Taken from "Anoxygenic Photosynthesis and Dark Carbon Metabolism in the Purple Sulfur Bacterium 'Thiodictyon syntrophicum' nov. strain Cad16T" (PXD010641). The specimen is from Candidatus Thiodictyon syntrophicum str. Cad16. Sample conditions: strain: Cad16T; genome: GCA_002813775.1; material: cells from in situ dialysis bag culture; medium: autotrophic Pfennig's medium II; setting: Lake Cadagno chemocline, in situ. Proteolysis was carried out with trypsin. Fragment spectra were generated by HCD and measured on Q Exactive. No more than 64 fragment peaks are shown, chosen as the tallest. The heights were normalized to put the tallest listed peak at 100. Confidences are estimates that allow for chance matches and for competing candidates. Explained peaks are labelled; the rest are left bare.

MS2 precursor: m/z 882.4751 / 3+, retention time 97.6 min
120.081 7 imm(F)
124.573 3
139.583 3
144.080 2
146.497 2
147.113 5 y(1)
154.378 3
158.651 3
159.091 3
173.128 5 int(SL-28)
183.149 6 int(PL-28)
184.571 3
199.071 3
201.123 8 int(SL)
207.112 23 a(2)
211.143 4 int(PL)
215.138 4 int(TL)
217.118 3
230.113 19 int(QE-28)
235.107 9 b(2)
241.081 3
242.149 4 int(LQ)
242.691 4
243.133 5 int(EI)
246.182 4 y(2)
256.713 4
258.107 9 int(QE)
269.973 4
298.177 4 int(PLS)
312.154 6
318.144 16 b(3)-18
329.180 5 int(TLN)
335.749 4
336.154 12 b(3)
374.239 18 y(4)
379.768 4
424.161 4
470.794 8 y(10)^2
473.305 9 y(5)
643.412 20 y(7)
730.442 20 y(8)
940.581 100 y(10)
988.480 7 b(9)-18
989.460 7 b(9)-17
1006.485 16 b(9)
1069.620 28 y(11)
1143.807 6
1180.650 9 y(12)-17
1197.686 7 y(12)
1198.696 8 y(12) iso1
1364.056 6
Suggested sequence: SFTLNSNEILESLQEPLSGIVGAVK
Certainty: confident
Elemental formula: C117H193N29O40
Calculated monoisotopic mass: 2644.3960 Da
Intensity explained: 85%
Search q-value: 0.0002
Species: Candidatus Thiodictyon
Precursor neutral mass: 2644.403 Da
Stretches of unproven order: S1-F2, L4-I9, L10-L13, P16-L17, G19-I20, G22-A23